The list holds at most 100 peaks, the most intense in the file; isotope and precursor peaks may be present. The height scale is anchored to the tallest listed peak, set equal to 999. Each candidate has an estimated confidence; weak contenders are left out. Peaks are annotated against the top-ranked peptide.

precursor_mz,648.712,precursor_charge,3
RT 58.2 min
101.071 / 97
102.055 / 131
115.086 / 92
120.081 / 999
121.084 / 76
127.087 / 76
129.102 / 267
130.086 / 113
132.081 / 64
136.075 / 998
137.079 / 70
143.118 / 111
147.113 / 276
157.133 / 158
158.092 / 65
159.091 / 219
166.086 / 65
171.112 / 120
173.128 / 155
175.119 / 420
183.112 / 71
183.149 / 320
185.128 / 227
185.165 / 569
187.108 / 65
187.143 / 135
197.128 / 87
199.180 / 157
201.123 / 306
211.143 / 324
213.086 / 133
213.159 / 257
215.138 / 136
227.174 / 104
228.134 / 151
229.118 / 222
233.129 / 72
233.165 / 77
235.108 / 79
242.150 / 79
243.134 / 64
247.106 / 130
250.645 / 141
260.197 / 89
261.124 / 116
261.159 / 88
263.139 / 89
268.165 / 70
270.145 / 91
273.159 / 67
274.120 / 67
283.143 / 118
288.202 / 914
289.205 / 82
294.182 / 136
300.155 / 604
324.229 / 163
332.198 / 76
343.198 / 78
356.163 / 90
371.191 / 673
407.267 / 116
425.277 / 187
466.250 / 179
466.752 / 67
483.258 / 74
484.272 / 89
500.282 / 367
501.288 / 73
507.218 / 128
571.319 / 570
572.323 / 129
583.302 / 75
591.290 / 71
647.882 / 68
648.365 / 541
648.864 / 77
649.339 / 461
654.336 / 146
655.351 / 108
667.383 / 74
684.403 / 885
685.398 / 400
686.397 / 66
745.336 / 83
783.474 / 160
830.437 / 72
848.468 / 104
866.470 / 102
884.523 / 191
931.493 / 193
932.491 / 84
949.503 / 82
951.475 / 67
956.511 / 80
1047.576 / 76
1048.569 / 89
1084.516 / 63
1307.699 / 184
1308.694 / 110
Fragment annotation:
mz,ion
175.119,y1
288.202,y2
500.282,y4
250.645,y4 2+
571.319,y5
684.403,y6
783.474,y7
884.523,y8
1047.576,y9
1307.699,y11
213.159,b2
158.092,y1-NH3
483.258,y4-NH3
667.383,y6-NH3
185.165,a2
324.229,internal IPL
425.277,internal PLLT
136.075,Y immonium
137.079,Y immonium iso1
289.205,y2 iso1
501.288,y4 iso1
572.323,y5 iso1
1308.694,y11 iso1
Potential peptides: {"VIPLLTPYYTVIAPDLR": 0.99}
Modified residues: none | Monoisotopic mass: 1943.1132 Da | Backbone bonds with an ion: 10 of 16 | Order not shown by the fragments: V1-I2, P3-T6, P7-Y8, P14-D15

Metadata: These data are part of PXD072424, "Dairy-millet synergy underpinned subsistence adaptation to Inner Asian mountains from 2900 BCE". Proteins were cut into peptides with trypsin. The mass spectrometer was Q Exactive HF.